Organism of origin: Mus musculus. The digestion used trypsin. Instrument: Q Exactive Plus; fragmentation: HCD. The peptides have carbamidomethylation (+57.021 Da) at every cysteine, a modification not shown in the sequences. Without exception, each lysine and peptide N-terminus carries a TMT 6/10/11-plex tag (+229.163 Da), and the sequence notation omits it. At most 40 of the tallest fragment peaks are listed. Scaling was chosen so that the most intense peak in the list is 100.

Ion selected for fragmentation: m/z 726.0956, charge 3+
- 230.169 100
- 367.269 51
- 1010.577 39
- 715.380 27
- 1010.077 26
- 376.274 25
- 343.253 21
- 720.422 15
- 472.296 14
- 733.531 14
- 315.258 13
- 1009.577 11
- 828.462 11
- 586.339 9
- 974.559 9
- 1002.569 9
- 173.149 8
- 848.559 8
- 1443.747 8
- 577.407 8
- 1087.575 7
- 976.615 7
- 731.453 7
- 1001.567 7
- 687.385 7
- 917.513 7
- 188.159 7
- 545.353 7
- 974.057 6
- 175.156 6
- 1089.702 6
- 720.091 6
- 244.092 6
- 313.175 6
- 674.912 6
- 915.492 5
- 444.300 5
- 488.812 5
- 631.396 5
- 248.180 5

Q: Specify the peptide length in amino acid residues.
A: The peptide is 13 residues long.

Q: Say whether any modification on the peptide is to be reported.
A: No, nothing to report.

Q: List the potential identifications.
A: LENELSTALQDKK (prob. 99%)

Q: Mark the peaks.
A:
376.274: y1
733.531: y2
367.269: y2++
848.559: y3
976.615: y4
488.812: y4++
1089.702: y5
545.353: y5++
631.396: y7++
674.912: y8++
731.453: y9++
917.513: y12++
343.253: b1
472.296: b2
586.339: b3
715.380: b4
828.462: b5
915.492: b6
1087.575: b8
1443.747: b11
315.258: a1
444.300: a2
687.385: a4
720.091: precursor-H2O+++
720.422: precursor-NH3+++
244.092: int(EN)
230.169: intact tag

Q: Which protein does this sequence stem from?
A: Nuclear mitotic apparatus protein 1 (Numa1, E9Q7G0), residues 360 to 372.

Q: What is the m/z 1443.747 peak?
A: Assignment for m/z 1443.747: b11, i.e. the first 11 residues (LENELSTALQD), charge 1+.